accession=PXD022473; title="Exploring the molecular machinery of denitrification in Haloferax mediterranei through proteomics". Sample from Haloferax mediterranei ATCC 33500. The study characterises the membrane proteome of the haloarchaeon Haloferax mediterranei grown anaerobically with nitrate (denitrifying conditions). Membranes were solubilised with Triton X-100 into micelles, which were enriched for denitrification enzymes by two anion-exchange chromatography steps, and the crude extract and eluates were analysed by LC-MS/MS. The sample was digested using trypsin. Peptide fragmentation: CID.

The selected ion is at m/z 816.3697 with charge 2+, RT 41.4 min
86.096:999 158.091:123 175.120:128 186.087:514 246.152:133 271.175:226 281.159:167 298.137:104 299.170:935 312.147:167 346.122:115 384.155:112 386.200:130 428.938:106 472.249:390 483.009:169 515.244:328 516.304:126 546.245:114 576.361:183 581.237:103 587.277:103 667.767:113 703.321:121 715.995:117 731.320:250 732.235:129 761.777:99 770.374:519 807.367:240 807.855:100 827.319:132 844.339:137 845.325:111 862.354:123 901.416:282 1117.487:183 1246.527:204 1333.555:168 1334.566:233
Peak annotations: 86.096: imm. L/I, 299.170: b3, 770.374: y7, 186.087: b2, 472.249: y4, 515.244: b5, 901.416: y8, 731.320: b7, 807.367: precursor-H2O++, 1334.566: y12 isotope, 271.175: a3, 1246.527: y11, 1117.487: y10, 1333.555: y12, 281.159: b3-H2O, 844.339: b8-H2O, 246.152: y2, 386.200: b4, 175.120: y1, 862.354: b8, 158.091: a2, 703.321: a7, 346.122: int ETD, 845.325: b8-NH3, 298.137: int PEA, 807.855: precursor-NH3++
Putative peptide: NALSETDMPSNPEAR
Reliability: confident
Modified residues: none; Molecular formula: C65H106N20O27S; Monoisotopic mass: 1630.7257 Da; Mass error: -0.5 ppm; Share of listed intensity explained: 80%; Bonds covered: 9 of 14; Measured neutral mass: 1630.725 Da; Residues whose order the peaks leave open: N1-A2, T6-D7, P9-N11, P12-E13